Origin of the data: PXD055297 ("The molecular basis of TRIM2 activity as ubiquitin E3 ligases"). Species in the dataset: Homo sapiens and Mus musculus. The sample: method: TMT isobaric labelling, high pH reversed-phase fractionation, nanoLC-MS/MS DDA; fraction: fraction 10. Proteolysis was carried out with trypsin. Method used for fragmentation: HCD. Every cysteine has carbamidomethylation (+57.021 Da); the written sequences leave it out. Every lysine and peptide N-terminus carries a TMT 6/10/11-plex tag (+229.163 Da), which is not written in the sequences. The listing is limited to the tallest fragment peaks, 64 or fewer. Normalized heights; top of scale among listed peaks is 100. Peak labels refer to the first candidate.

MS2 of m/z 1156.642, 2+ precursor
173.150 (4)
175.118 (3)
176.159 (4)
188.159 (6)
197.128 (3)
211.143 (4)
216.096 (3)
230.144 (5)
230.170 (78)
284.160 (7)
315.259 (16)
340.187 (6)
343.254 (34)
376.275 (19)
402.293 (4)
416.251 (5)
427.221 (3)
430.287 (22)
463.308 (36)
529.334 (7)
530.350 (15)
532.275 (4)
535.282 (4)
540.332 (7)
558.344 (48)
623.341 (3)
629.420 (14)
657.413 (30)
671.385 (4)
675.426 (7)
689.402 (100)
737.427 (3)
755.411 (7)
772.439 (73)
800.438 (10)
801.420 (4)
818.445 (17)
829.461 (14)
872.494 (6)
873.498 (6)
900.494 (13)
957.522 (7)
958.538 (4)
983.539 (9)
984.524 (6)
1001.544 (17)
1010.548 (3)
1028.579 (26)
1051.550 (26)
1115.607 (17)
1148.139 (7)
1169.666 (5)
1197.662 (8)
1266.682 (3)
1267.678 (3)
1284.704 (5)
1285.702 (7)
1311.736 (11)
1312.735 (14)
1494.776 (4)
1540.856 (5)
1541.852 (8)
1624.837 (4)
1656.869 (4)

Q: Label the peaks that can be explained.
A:
  376.275 y1 +K
  463.308 y2 +S
  689.402 y4 +PE
  818.445 y5 +E
  1028.579 y7 +PI
  1115.607 y8 +S
  1311.736 y10 +PV
  343.254 b1 +L
  430.287 b2 +S
  558.344 b3 +Q
  657.413 b4 +V
  772.439 b5 +N[+0.9840]
  829.461 b6 +G
  900.494 b7 +A
  1001.544 b8 +T
  1197.662 b10 +PV
  1284.704 b11 +S
  671.385 y4-H2O
  800.438 y5-H2O
  801.420 y5-NH3
  540.332 b3-H2O
  755.411 b5-NH3
  983.539 b8-H2O
  984.524 b8-NH3
  1266.682 b11-H2O
  1267.678 b11-NH3
  315.259 a1
  402.293 a2
  530.350 a3
  629.420 a4
  1169.666 a10
  197.128 int PV
  211.143 int PI
  216.096 int SQ
  284.160 int PVS
  340.187 int PIE
  427.221 int SPIE
  623.341 int PVSPIE
  230.170 tag ion
  1285.702 b11 M+1
  1312.735 y10 M+1

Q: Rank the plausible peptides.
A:
1) LSQVN[+0.9840]GATPVSPIEPESK: 99%